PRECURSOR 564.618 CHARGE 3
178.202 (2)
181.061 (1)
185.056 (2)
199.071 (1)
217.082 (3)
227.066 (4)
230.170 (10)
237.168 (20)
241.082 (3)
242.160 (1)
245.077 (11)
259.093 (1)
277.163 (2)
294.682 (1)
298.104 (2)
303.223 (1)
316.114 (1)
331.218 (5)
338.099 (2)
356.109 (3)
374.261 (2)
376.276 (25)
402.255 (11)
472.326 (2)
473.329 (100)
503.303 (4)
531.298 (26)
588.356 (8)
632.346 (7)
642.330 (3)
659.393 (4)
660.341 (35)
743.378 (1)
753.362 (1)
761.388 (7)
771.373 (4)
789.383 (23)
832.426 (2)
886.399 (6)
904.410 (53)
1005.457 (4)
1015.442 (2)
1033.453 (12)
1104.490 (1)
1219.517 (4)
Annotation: [(376.276, "y1"), (473.329, "y2"), (237.168, "y2^2"), (588.356, "y3"), (294.682, "y3^2"), (659.393, "y4"), (331.218, "b1"), (402.255, "b2"), (531.298, "b3"), (660.341, "b4"), (789.383, "b5"), (904.410, "b6"), (1033.453, "b7"), (1104.490, "b8"), (1219.517, "b9"), (642.330, "b4-H2O"), (771.373, "b5-H2O"), (886.399, "b6-H2O"), (1015.442, "b7-H2O"), (303.223, "a1"), (374.261, "a2"), (503.303, "a3"), (632.346, "a4"), (761.388, "a5"), (1005.457, "a7"), (217.082, "internal-ED-CO"), (227.066, "internal-ED-H2O"), (241.082, "internal-EE-H2O"), (245.077, "internal-ED"), (259.093, "internal-EE"), (298.104, "internal-DEA-H2O"), (316.114, "internal-DEA"), (230.170, "intact tag")]
Top hit: [TMT6plex]-TAEEEDEADPK[TMT6plex] (99%)
Calculated mass: 1690.8303 Da | Intensity explained: 95% | Bond coverage: 10 of 10 | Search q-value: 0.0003 | Protein: Parathymosin (Ptms, Q9D0J8) | Location: 81-91 | Species: Mus musculus | Observed mass: 1690.832 Da

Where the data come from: Organism(s): Mus musculus. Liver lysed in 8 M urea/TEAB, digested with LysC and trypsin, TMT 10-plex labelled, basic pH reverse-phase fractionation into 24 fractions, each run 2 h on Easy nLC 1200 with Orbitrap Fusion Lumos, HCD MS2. Experimental condition: run type: fraction series; material: liver; genotype: Hlcs floxed; time: 24 h fasted; tmt mix: eGFP-injected control and iCre-injected Hlcs liver knockout; fraction: 17. enzyme=trypsin. Recorded with HCD fragmentation (instrument: Orbitrap Fusion Lumos).